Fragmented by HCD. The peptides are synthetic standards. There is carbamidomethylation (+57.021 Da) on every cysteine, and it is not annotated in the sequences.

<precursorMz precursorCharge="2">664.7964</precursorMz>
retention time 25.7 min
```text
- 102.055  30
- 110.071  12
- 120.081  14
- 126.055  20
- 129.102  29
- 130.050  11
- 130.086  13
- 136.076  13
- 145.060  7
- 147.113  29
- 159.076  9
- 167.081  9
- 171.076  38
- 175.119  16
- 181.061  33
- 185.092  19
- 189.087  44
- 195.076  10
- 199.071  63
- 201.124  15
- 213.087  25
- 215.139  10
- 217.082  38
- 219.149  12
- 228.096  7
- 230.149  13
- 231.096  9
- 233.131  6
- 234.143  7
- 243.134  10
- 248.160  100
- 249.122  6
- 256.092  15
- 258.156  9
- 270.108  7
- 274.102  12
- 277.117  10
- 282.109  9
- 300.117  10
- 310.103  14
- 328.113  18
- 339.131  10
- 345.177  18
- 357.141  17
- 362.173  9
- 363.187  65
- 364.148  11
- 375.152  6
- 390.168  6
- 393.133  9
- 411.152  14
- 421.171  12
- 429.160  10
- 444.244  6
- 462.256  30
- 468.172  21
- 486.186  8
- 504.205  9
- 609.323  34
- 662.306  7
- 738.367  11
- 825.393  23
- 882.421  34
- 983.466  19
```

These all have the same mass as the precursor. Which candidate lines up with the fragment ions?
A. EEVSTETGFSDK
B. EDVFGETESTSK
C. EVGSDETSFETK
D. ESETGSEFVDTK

Candidate D, ESETGSEFVDTK.

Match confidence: 99%
Annotation: 102.055 (a1), 120.081 (imm F), 129.102 (y1-18), 130.086 (y1-17), 145.060 (int GS), 147.113 (y1), 159.076 (int TG), 189.087 (a2), 199.071 (b2-18), 213.087 (int ET-18), 217.082 (b2), 230.149 (y2-18), 231.096 (int ET), 248.160 (y2), 249.122 (int EF-28), 256.092 (int GSE-18), 274.102 (int GSE), 277.117 (int EF), 328.113 (b3-18), 345.177 (y3-18), 362.173 (int FVD), 363.187 (y3), 364.148 (int SEF), 375.152 (int SETG), 421.171 (int GSEF), 429.160 (b4-18), 444.244 (y4-18), 462.256 (y4), 486.186 (b5-18), 609.323 (y5), 738.367 (y6), 825.393 (y7), 882.421 (y8), 983.466 (y9)